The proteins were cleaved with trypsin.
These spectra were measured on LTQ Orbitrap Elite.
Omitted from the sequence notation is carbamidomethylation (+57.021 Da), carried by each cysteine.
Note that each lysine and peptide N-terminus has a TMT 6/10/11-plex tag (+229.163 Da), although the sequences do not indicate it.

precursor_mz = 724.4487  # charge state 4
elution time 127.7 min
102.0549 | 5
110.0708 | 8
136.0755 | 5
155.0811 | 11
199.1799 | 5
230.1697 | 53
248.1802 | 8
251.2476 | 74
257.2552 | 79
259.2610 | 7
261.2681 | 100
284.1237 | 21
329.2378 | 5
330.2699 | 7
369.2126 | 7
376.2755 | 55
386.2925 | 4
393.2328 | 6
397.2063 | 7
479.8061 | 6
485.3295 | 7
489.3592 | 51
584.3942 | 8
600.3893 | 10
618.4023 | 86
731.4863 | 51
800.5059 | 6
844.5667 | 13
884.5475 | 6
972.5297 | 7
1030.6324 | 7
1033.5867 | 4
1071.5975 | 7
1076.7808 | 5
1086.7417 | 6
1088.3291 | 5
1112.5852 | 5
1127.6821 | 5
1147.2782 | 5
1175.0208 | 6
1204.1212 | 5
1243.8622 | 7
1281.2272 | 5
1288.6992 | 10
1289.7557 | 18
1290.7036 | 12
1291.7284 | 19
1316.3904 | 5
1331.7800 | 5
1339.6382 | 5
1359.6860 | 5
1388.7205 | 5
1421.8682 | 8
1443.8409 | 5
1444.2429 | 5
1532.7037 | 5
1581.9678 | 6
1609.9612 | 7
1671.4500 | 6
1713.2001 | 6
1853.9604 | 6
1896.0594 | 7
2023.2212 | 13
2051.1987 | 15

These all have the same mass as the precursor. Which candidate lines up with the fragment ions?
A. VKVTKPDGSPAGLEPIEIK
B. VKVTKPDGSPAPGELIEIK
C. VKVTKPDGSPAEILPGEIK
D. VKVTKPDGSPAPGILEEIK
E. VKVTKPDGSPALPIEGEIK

B. How many b and y ions does each candidate match? 9 for A, 12 for B, 8 for C, 9 for D and 8 for E.

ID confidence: confident, 99%
Peak assignments: 102.0549 (imm(E)), 230.1697 (cleaved tag), 284.1237 (internal-PGE), 329.2378 (b1), 376.2755 (y1), 397.2063 (internal-PGEL), 489.3592 (y2), 600.3893 (y3-18), 618.4023 (y3), 731.4863 (y4), 800.5059 (b9(2+)), 844.5667 (y5), 884.5475 (b11(2+)), 1030.6324 (y7), 1127.6821 (y8), 1243.8622 (b5), 2023.2212 (a14), 2051.1987 (b14)